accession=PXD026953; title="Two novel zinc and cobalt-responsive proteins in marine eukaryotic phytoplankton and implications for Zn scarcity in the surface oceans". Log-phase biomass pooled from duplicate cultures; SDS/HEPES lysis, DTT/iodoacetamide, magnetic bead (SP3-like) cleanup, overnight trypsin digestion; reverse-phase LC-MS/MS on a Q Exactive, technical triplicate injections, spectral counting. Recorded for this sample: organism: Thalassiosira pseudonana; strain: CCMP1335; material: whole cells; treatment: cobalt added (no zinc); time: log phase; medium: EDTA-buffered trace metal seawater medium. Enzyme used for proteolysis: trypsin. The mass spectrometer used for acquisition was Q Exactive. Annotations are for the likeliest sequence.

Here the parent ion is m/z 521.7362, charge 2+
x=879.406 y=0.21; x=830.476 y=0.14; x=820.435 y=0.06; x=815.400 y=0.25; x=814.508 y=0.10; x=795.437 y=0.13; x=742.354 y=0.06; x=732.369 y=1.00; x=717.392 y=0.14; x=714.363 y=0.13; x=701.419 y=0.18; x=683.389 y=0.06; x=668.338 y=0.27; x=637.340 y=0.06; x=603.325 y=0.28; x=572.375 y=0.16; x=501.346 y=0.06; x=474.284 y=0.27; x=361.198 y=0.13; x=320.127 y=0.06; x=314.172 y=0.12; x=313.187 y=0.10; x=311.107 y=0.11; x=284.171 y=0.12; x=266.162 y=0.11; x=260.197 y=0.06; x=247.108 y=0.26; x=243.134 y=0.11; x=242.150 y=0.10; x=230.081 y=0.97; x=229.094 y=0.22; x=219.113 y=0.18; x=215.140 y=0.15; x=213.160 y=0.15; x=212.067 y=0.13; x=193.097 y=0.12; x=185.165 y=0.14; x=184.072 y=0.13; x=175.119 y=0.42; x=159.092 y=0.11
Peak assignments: [(175.12, "y1"), (361.20, "y2"), (474.28, "y3"), (603.33, "y4"), (732.37, "y5"), (879.41, "y6"), (311.11, "b2"), (714.36, "y5-H2O"), (247.11, "b2-CH4SO"), (159.09, "imm W")]
Suggested sequence: YM(+15.99)EELWR
Probability: 99%
Competing matches: none
Modified residues: oxidation on M2
Molecular formula: C47H67N11O14S
Theoretical neutral mass: 1041.4590 Da
Precursor mass error: -1.1 ppm
Bond coverage: 6 of 6
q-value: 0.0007
Observed mass: 1041.458 Da
Order not shown by the fragments: none